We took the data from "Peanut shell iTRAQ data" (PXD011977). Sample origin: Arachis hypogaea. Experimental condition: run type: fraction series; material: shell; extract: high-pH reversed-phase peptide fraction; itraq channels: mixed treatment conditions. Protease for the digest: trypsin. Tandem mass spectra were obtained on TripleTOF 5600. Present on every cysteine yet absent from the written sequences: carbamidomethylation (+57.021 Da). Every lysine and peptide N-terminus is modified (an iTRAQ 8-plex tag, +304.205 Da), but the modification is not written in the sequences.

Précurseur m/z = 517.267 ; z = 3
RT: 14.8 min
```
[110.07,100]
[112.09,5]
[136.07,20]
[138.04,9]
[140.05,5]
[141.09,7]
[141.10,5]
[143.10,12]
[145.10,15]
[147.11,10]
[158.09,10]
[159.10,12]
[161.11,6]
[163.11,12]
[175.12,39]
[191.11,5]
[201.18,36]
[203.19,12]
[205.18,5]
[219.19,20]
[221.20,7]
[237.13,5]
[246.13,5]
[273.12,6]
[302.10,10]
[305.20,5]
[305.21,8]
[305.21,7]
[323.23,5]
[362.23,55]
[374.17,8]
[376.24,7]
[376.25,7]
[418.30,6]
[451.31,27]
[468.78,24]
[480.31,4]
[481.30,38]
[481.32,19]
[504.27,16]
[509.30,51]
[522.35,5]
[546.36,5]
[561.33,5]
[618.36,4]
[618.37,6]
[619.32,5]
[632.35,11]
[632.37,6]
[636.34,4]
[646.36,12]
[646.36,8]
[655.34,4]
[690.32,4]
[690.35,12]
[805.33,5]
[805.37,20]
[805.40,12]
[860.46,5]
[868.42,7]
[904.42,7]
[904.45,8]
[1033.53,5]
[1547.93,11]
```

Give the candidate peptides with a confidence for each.
GFHVDADLTDR, 99%

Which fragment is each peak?
175.12: y1 +R, 504.27: y4 +LTD, 619.32: y5 +D, 690.35: y6 +A, 805.37: y7 +D, 904.42: y8 +V, 362.23: b1 +G, 509.30: b2 +F, 646.36: b3 +H, 860.46: b5 +VD, 158.09: y1-NH3, 273.12: y2-NH3, 374.17: y3-NH3, 481.30: a2, 618.37: a3, 237.13: int(HV), 302.10: int(DAD), 110.07: imm H, 112.09: imm R-NH3, 305.21: whole tag